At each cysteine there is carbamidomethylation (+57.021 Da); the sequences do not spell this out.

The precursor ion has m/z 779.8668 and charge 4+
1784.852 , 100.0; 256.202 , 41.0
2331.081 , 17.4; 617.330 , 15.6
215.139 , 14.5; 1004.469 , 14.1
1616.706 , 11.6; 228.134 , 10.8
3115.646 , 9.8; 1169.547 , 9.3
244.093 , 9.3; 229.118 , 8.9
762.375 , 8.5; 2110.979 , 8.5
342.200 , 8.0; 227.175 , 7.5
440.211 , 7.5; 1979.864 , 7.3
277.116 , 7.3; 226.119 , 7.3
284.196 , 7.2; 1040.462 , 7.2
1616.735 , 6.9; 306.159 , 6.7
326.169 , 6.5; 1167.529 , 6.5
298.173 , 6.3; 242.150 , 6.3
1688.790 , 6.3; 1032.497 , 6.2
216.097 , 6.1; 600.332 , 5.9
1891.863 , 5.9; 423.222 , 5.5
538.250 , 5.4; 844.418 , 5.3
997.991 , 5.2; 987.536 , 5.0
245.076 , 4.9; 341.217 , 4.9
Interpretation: unknown
Observed mass: 3115.438 Da

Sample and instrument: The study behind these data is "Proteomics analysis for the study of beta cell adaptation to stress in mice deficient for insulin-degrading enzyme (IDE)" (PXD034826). The biological material was derived from Mus musculus. Recorded for this sample: strain: NOD; material: pancreatic islets. The protease here was trypsin. What were the spectra measured on? timsTOF. These are deconvoluted peaks, so an ion of higher charge, the precursor included, can appear at its 1+ m/z.